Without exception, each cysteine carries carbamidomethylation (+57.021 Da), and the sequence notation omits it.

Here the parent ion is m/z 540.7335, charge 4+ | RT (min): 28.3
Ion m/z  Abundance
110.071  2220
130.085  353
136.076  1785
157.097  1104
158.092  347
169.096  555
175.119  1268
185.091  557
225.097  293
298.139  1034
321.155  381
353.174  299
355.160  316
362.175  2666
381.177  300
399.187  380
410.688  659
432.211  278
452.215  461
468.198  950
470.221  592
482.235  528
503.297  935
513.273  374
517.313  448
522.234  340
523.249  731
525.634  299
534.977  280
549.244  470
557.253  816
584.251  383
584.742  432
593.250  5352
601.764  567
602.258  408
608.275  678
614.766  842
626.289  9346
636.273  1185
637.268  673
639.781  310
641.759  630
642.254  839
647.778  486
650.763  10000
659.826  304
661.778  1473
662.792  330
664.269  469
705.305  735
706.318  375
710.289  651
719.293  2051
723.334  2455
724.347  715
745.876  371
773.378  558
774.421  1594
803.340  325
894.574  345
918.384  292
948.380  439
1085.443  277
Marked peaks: y1 +R at 175.119, y4 +GSY at 482.235, y6 +SG at 626.289, y7++ +P at 362.175, b5 at 549.244, b6 +D at 664.269, b7++ +R at 410.688, b8++ +D at 468.198, b10++ +YS at 593.250, b11++ +D at 650.763, b12++ +H at 719.293, y1-NH3 at 158.092, y2-NH3 at 321.155, y5-NH3 at 522.234, y6-H2O at 608.275, y7-NH3 at 706.318, y12-H2O++ at 661.778, b7-NH3 at 803.340, b10-NH3++ at 584.742, b11-H2O++ at 641.759, b11-NH3++ at 642.254, b12-H2O++ at 710.289, a6 at 636.273, internal PS-CO at 157.097, internal PS at 185.091, imm H at 110.071, imm Y at 136.076
Best hit: DGYGRDRDYSDHPSGGSYR
Confidence in the match: 0.99
Formula: C89H126N30O34 | Theoretical neutral mass: 2158.9053 Da | Mass error: -0.2 ppm | Explained intensity: 69% | Order taken from the database: D1-R5, Y9-S10, S14-G15, G16-Y18

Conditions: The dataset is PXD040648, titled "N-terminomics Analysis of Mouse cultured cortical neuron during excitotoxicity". The sample was prepared from Mus musculus. Enzymatic digestion was performed using trypsin. The measurements used LTQ Orbitrap as the mass spectrometer and HCD for fragmentation.